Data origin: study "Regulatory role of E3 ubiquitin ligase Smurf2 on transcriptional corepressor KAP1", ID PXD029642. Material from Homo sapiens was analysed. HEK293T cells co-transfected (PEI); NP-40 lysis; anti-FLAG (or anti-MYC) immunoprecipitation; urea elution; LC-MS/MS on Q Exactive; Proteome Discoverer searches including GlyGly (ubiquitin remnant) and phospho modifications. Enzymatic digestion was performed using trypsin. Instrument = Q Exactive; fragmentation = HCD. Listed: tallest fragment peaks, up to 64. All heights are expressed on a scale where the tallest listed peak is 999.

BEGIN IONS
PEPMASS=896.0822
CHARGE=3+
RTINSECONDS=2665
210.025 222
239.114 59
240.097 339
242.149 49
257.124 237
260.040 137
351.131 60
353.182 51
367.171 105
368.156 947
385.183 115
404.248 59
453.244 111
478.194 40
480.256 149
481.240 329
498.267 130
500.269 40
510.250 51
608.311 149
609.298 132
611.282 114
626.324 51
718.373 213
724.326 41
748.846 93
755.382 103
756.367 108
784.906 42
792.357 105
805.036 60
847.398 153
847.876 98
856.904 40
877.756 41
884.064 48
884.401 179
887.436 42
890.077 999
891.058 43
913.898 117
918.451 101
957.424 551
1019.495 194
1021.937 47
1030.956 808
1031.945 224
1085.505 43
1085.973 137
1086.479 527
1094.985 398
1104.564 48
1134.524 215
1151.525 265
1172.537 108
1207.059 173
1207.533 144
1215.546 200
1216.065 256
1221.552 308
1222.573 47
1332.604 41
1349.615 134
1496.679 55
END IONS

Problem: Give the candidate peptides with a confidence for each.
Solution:
- QQQLQFSDQSFQSDTAEGQEKEK (prob. 0.99)

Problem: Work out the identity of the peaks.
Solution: y3 (404.248) | y6 (718.373) | y8 (918.451) | y9 (1019.495) | y9^2+ (510.250) | y10 (1134.524) | y11 (1221.552) | y11^2+ (611.282) | y12 (1349.615) | y13 (1496.679) | y13^2+ (748.846) | y14^2+ (792.357) | y16^2+ (913.898) | y17^2+ (957.424) | y18^2+ (1030.956) | y19^2+ (1094.985) | y20^2+ (1151.525) | y21^2+ (1215.546) | b2 (257.124) | b3 (385.183) | b4 (498.267) | b5 (626.324) | y12-NH3 (1332.604) | y15-H2O^2+ (847.398) | y15-NH3^2+ (847.876) | y18-H2O^2+ (1021.937) | y19-H2O^2+ (1085.973) | b2-H2O (239.114) | b2-NH3 (240.097) | b3-H2O (367.171) | b3-NH3 (368.156) | b4-H2O (480.256) | b4-NH3 (481.240) | b5-H2O (608.311) | b5-NH3 (609.298) | b6-H2O (755.382) | b6-NH3 (756.367) | b9-H2O (1085.505) | b9-NH3 (1086.479) | b10-H2O (1172.537) | parent-H2O^3+ (890.077) | int(QL) (242.149) | int(QFSD) (478.194)

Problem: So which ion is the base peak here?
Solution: m/z 890.077 is due to parent-H2O^3+, that is, the whole peptide after loss of water.

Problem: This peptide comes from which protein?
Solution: Zinc finger protein 337 (ZNF337, Q9Y3M9), residues 103 to 125.

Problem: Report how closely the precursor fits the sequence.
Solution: The calculated m/z comes out at 896.0791, for an error of +3.5 ppm.

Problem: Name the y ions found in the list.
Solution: y3, y6, y8, y9, y10, y11, y12, y13, y14, y16, y17, y18, y19, y20 and y21.